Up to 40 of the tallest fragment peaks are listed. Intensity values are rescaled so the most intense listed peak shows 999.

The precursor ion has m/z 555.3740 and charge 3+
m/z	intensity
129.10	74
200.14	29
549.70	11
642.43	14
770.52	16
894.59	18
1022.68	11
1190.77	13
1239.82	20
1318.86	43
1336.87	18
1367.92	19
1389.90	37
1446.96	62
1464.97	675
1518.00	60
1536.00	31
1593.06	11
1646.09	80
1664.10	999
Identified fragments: 642.43 y6 | 770.52 y7 +K | 1239.82 y12 | 1367.92 y13 +K | 1464.97 y14 +P | 1593.06 y15 +K | 200.14 b2 +AK | 894.59 b9 | 1022.68 b10 +K | 1389.90 b14 | 1518.00 b15 +K | 129.10 y1-H2O | 1664.10 p
Candidates: {"AKPKAAKAKKAAPKKK": "99%"}
Chemical formula: C76H142N24O17
Theoretical neutral mass: 1663.0985 Da
Explained intensity: 89%
Source protein: H1.5 linker histone, cluster member (H1-5, A0AAA9S219)
Order not fixed by the main ion series: A5-K9, A11-K14

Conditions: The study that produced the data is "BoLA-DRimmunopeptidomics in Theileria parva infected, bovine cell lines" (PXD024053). The sample originates from Bos taurus. The experiment did not involve protease digestion of the sample.